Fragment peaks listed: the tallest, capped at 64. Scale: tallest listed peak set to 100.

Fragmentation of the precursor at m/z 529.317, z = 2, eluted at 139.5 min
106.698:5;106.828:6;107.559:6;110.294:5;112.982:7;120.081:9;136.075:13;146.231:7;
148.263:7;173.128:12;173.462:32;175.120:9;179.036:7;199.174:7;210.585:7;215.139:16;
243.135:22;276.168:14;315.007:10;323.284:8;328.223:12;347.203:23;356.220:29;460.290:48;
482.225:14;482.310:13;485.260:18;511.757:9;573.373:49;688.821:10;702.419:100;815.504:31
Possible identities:
- LKNELLEAK [0.45]
- DLQKLLATR [0.15]
- something unlisted [0.40]
The fragments do not clearly separate these candidates.
Observed mass: 1056.619 Da
Peak assignments (best match):
b4++ 243.14
y3+ 347.20
b3+ 356.22
y4+ 460.29
b4+ 485.26
y5+ 573.37
y6+ 702.42

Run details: The sample was prepared from Mus musculus. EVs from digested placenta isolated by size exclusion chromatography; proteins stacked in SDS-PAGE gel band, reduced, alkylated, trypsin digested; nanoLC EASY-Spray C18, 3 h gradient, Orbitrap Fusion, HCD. Experimental condition: material: placental extracellular vesicles; time: embryonic day 10.5; extract: size exclusion chromatography EVs, gel band. Enzyme used for proteolysis: trypsin. For these measurements the instrument was Orbitrap Fusion.